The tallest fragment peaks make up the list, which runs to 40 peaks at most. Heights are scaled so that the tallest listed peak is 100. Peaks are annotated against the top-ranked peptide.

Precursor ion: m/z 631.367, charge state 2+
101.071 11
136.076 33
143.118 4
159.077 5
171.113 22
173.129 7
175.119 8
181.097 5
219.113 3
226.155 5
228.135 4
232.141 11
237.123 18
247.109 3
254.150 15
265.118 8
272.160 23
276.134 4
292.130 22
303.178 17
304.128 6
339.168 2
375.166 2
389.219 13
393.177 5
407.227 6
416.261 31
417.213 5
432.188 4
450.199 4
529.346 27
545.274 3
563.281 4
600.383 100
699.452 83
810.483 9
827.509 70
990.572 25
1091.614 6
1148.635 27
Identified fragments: 101.071: Imm-Q, 136.076: Imm-Y, 143.118: a2, 159.077: internal GT, 171.113: b2, 175.119: y1, 228.135: internal QV, 232.141: y2, 237.123: internal TY-CO, 247.109: internal TY-H2O, 254.150: b3-H2O, 265.118: internal TY, 272.160: b3, 292.130: internal YQ, 303.178: y3, 375.166: internal TYQ-H2O, 393.177: internal TYQ, 416.261: y4, 417.213: b4-H2O, 450.199: internal GTYQ, 529.346: y5, 545.274: b5-H2O, 563.281: b5, 600.383: y6, 699.452: y7, 810.483: y8-NH3, 827.509: y8, 990.572: y9, 1091.614: y10, 1148.635: y11
Call: IGTYQVAILAGR
Confidence in the match: 99%
Chemical formula: C57H96N16O16
Backbone bonds with an ion: 11 of 11
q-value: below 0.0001
Protein match: Putative methylthioribose-1-phosphate isomerase (mtnA, A0A060HVE8)
Observed mass: 1260.719 Da
Stretches of unproven order: none

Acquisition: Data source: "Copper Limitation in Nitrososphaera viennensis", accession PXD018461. This sample is of Nitrososphaera viennensis EN76 origin. Conditions of this sample: strain: EN76; material: cells; treatment: copper limitation (TETA chelator); time: 13 days; extract: TRIzol protein extract. Proteins were digested with trypsin. Instrument of acquisition: Q Exactive Plus. The software merged each recognised isotope cluster into one peak at charge 1.